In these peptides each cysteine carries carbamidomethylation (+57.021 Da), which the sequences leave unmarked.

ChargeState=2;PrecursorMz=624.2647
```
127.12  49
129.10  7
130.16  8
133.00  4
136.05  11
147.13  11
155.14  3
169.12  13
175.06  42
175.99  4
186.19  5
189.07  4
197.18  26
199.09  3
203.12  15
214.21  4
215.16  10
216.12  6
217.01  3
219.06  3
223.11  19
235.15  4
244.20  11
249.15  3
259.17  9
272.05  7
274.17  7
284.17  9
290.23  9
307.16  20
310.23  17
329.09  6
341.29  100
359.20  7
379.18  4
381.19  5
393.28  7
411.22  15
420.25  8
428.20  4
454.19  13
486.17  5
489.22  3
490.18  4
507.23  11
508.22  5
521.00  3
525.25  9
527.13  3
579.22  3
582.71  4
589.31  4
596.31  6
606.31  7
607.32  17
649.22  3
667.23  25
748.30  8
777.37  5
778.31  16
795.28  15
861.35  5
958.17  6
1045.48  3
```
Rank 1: AMSYQCSLCK (almost certain, 99%)
Calculated mass: 1246.5145 Da | Backbone bonds with an ion: 8 of 9 | Neutral mass: 1246.515 Da
Annotation:
ion	m/z
y1-18	129.10
y1-17	130.16
immonium Y	136.05
y1	147.13
a2	175.06
b2	203.12
b3-18	272.05
b3	290.23
y2	307.16
y3	420.25
y4-18	489.22
y4-17	490.18
y4	507.23
y4 M+1	508.22
y5-18	649.22
y5	667.23
y6-18	777.37
y6-17	778.31
y6	795.28
y8	1045.48

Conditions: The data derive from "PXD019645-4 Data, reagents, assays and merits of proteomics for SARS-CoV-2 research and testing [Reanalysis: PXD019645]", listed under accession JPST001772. The digestion used trypsin. Data were collected on Orbitrap Fusion Lumos. Expect fragment mass errors of up to 0.5 m/z.